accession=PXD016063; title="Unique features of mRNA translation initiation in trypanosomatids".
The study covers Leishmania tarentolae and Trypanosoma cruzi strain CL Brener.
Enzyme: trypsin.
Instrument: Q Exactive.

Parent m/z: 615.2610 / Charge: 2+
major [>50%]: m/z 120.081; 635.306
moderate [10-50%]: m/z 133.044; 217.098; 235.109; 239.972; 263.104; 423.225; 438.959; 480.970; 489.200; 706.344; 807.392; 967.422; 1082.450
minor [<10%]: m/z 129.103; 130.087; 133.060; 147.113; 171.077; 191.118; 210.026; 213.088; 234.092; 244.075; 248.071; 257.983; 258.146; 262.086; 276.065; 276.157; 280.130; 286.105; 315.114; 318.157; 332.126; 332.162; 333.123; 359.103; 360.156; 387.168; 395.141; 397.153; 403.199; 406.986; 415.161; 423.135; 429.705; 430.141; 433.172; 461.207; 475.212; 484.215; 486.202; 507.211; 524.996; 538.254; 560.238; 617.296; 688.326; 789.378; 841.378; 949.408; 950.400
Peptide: FDC[+57.0215]TAPDFEK (0.99)
Monoisotopic mass: 1228.5070 Da; Mass error: +0.3 ppm; Precursor neutral mass: 1228.507 Da; Order taken from the database: none
Fragment annotation: 120.081: Imm-F; 635.306: y5; 706.344: y6; 807.392: y7; 133.044: Imm-C(cam); 235.109: a2; 263.104: b2; 967.422: y8; 423.225: y3; 1082.450: y9; 489.200: internal PDFE; 423.135: b3; 147.113: y1; 360.156: internal PDF; 617.296: y5-H2O; 262.086: internal C[+57.0215]T; 538.254: y4; 213.088: internal PD; 315.114: internal C[+57.0215]TA-H2O; 276.157: y2; 234.092: internal C[+57.0215]T-CO; 276.065: internal DC[+57.0215]; 129.103: y1-H2O; 484.215: y8++; 333.123: internal C[+57.0215]TA; 950.400: y8-NH3; 244.075: internal C[+57.0215]T-H2O; 258.146: y2-H2O; 130.087: y1-NH3; 475.212: y8-H2O++; 688.326: y6-H2O; 395.141: a3; 318.157: y5++; 248.071: internal DC[+57.0215]-CO; 789.378: y7-H2O; 949.408: y8-H2O